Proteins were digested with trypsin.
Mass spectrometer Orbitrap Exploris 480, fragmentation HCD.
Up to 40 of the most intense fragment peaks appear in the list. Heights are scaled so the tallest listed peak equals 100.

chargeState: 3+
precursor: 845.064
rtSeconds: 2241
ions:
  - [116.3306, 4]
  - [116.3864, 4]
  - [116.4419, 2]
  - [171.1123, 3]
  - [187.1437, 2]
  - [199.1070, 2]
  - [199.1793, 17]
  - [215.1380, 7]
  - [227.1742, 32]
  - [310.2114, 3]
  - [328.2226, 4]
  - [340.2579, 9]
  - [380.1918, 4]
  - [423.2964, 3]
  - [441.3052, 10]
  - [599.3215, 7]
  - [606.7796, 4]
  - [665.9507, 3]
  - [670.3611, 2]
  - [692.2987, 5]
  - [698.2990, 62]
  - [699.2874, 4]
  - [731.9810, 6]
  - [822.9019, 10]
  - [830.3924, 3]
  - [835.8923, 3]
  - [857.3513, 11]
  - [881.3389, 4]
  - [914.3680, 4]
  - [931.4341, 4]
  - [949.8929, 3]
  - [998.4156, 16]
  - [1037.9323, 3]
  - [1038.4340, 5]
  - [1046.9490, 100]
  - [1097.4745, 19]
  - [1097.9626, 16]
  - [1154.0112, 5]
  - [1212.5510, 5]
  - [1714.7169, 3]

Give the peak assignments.
TP-CO internal at 171.1123, IT-CO internal at 187.1437, TP internal at 199.1070, a2 at 199.1793, IT internal at 215.1380, b2 at 227.1742, LIT-H2O internal at 310.2114, LIT internal at 328.2226, b3 at 340.2579, PPAN internal at 380.1918, b4-H2O at 423.2964, b4 at 441.3052, y6 at 599.3215, y12²⁺ at 606.7796, y7 at 670.3611, y21³⁺ at 731.9810, y8 at 830.3924, y16²⁺ at 857.3513, y17²⁺ at 914.3680, y9 at 931.4341, y18²⁺ at 949.8929, y19²⁺ at 998.4156, y20-H2O²⁺ at 1037.9323, y20-NH3²⁺ at 1038.4340, y20²⁺ at 1046.9490, y21²⁺ at 1097.4745, y22²⁺ at 1154.0112, y12 at 1212.5510

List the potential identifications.
ILITPPANPC(+57.02)EDGSHTC(+57.02)APAGQAR (99%)